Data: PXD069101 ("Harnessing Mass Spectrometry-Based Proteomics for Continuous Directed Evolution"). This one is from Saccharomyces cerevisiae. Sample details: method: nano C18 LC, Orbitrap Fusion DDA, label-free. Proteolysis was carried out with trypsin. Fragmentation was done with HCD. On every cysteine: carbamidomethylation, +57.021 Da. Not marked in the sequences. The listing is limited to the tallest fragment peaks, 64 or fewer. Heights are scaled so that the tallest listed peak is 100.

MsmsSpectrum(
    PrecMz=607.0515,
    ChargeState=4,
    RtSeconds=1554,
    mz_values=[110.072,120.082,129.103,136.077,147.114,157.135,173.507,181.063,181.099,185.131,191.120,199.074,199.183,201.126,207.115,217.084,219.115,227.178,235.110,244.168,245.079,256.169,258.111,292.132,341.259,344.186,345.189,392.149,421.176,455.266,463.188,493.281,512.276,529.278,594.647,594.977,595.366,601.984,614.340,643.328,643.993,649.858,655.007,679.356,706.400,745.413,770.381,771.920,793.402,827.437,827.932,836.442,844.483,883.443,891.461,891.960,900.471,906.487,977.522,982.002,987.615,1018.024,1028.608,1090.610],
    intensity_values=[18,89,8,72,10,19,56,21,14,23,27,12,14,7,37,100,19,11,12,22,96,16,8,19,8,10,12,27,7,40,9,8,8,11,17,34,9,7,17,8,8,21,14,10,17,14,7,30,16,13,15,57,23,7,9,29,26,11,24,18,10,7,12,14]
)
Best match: DEFAYQEMIAHLALNSHPNPK - 99%
Chemical formula: C108H161N29O33S
Mass error: +9.7 ppm
Cleavages seen: 17 of 20
From protein: Spermidine synthase SPE3 (SPE3, Q12074)
Protein positions: 70-90
Observed mass: 2424.177 Da
Stretches of unproven order: D1-E2, S16-H17, P18-N19
Labelled peaks:
mz,ion
110.072,Imm-H
120.082,Imm-F
129.103,y1-H2O
136.077,Imm-Y
147.114,y1
157.135,internal IA-CO
185.131,internal IA
191.120,internal FA-CO
207.115,internal AY-CO
217.084,a2
219.115,internal FA
235.110,internal AY
244.168,y2
245.079,b2
258.111,internal QE
292.132,internal YQ
392.149,b3
421.176,internal YQE
455.266,y4
463.188,b4
614.340,y11^2
649.858,y12^2
655.007,y17^3
679.356,y6
706.400,y13^2
771.920,y14^2
793.402,y7
827.437,y15-H2O^2
827.932,y15-NH3^2
836.442,y15^2
891.461,y16-H2O^2
891.960,y16-NH3^2
900.471,y16^2
906.487,y8
977.522,y9
982.002,y17^2
1090.610,y10